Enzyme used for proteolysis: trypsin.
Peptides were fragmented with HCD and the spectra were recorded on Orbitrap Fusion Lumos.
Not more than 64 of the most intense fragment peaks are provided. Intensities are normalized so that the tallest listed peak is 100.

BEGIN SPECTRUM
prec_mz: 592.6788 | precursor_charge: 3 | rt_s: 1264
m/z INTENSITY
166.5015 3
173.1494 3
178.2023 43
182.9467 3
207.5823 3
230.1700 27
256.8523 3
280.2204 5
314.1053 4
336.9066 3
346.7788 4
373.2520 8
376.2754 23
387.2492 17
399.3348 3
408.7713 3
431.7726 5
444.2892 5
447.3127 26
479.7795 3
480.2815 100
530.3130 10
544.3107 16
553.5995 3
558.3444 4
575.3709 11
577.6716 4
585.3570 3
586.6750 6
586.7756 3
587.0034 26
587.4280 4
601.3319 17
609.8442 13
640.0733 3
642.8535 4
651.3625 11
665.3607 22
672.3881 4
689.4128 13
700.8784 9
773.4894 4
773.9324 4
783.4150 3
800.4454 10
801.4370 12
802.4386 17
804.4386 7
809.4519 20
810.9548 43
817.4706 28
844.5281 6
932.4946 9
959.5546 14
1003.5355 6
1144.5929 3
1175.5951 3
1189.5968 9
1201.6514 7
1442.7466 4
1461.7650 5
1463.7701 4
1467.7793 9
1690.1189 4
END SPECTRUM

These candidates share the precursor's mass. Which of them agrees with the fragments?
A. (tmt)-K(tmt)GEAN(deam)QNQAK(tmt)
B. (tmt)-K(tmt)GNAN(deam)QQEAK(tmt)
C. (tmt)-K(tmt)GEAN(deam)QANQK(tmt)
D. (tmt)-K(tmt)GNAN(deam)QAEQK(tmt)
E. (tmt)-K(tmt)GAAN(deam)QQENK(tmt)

Choose A, (tmt)-K(tmt)GEAN(deam)QNQAK(tmt). Count the b and y ions that match: 19 for A, 6 for B, 14 for C, 4 for D and 4 for E.

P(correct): 99%
Annotation:
| m/z | ion |
|---|---|
| 230.17 | cleaved tag |
| 376.28 | y1 |
| 387.25 | b3^2+ |
| 447.31 | y2 |
| 480.28 | b5^2+ |
| 544.31 | b6^2+ |
| 558.34 | y3-NH3 |
| 575.37 | y3 |
| 586.68 | parent-H2O^3+ |
| 587.00 | parent-NH3^3+ |
| 587.43 | b1 |
| 601.33 | b7^2+ |
| 665.36 | b8^2+ |
| 672.39 | y4-NH3 |
| 689.41 | y4 |
| 700.88 | b9^2+ |
| 773.49 | b3 |
| 800.45 | y5-NH3 |
| 817.47 | y5 |
| 844.53 | b4 |
| 932.49 | y6 |
| 959.55 | b5 |
| 1003.54 | y7 |
| 1189.60 | y9 |
| 1201.65 | b7 |